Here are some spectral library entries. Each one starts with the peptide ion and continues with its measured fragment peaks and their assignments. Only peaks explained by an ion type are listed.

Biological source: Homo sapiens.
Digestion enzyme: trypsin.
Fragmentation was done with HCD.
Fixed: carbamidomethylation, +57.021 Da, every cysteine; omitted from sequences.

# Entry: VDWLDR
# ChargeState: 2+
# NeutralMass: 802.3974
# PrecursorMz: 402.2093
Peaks
(112.09 2) [Imm-R-NH3], (157.11 2) [y1-H2O+], (158.09 5) [y1-NH3+]
(159.09 38) [Imm-W], (175.12 58) [y1+], (187.11 25) [a2+]
(215.10 16) [b2+], (229.12 2) [internal-LD], (272.18 7) [internal-WL-CO]
(273.12 10) [y2-NH3+], (274.12 6) [internal-DW-CO], (286.65 17) [y4-NH3++]
(290.15 15) [y2+], (300.17 2) [internal-WL], (302.12 7) [internal-DW]
(385.22 1) [y3-H2O+], (386.21 6) [y3-NH3+], (415.20 2) [internal-DWL]
(571.30 1) [y4-H2O+], (572.29 7) [y4-NH3+], (589.31 100) [y4+]
(686.33 6) [y5-H2O+], (704.34 45) [y5+]
Assignment confidence: 95%

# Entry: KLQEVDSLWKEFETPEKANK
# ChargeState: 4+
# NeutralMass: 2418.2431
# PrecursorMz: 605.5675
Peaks
(102.06 13) [Imm-E], (120.08 21) [Imm-F], (129.10 100) [y1-H2O+]
(130.09 7) [y1-NH3+], (147.11 12) [y1+], (159.09 35) [Imm-W]
(242.15 6) [internal-LQ], (249.12 7) [internal-EF-CO], (258.11 6) [internal-QE]
(261.15 7) [y2+], (277.12 7) [internal-EF], (315.18 7) [internal-WK]
(332.19 11) [y3+], (334.69 7) [y6-H2O++], (335.18 7) [y6-NH3++]
(343.69 53) [y6++], (355.20 7) [internal-PEK], (370.24 6) [b3+]
(394.22 25) [y7++], (460.29 13) [y4+], (499.29 8) [b4+]
(534.26 7) [internal-KEFE], (589.33 10) [y5+], (596.80 15) [y10++]
(598.36 8) [b5+], (601.06 10) [precursor-H2O++++], (601.31 25) [precursor-NH3++++]
(601.56 31) [precursor-NH3++++ isotope], (660.84 14) [y11++], (668.37 6) [y6-H2O+]
(669.36 9) [y6-NH3+], (678.86 11) [b11++], (686.38 67) [y6+]
(713.38 19) [b6+], (752.39 13) [b12++], (753.88 12) [y12++]
(764.38 8) [y19+++], (782.40 8) [b7-H2O+], (787.43 14) [y7+]
(800.41 18) [b7+], (816.92 11) [b13++], (817.42 12) [b13++ isotope]
(853.94 7) [y14++], (858.43 6) [b14-H2O++], (911.45 7) [y15++]
(913.50 21) [b8+], (916.47 7) [y8+], (1099.57 17) [b9+]
(1192.58 9) [y10+]
Assignment confidence: 99%

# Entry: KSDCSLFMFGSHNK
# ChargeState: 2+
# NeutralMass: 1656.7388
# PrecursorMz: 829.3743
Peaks
(110.07 78) [Imm-H], (120.08 23) [Imm-F], (129.10 100) [y1-H2O+]
(133.04 10) [Imm-C(cam)], (199.11 13) [b2-NH3+], (216.13 11) [b2+]
(244.13 11) [y2-NH3+], (252.11 18) [internal-HN], (261.16 52) [y2+]
(331.16 27) [b3+], (348.19 9) [internal-SLF], (381.19 9) [y3-NH3+]
(398.21 32) [y3+], (485.24 19) [y4+], (542.27 41) [y5+]
(578.22 11) [b5+], (663.31 13) [a6+], (672.30 10) [y6-NH3+]
(673.30 10) [b6-H2O+], (674.27 9) [b6-NH3+], (689.33 48) [y6+]
(691.31 30) [b6+], (756.32 17) [b13++], (756.82 21) [y13-NH3++]
(765.32 17) [y13++], (803.35 10) [y7-NH3+], (820.37 65) [y7+]
(838.37 20) [b7+], (967.44 46) [y8+], (969.42 20) [b8+]
(1080.52 21) [y9+], (1116.48 10) [b9+], (1167.56 22) [y10+]
(1260.54 16) [b11+], (1327.59 21) [y11+], (1397.57 10) [b12+]
(1442.61 13) [y12+], (1529.66 22) [y13+]
Assignment confidence: 99%

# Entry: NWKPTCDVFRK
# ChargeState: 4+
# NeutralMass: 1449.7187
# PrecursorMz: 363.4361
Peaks
(120.08 16) [Imm-F], (129.10 21) [y1-H2O+], (130.09 6) [y1-NH3+]
(133.04 6) [Imm-C(cam)], (147.11 7) [y1+], (159.09 17) [Imm-W]
(171.11 8) [internal-PT-CO], (199.11 6) [internal-PT], (225.64 5) [y3++]
(273.13 7) [a2+], (275.18 35) [y4++], (303.21 8) [y2+]
(332.69 5) [y5++], (341.51 12) [y8+++], (359.18 12) [precursor-NH3++++]
(359.43 6) [precursor-NH3++++ isotope], (384.21 46) [y9+++], (412.71 17) [y6++]
(446.23 4) [y10+++], (450.28 37) [y3+], (463.23 12) [y7++]
(474.17 9) [internal-PTCD], (502.75 8) [y8-H2O++], (511.76 100) [y8++]
(549.35 9) [y4+], (575.81 6) [y9++], (664.38 11) [y5+]
(824.41 15) [y6+], (925.46 9) [y7+]
Assignment confidence: 99%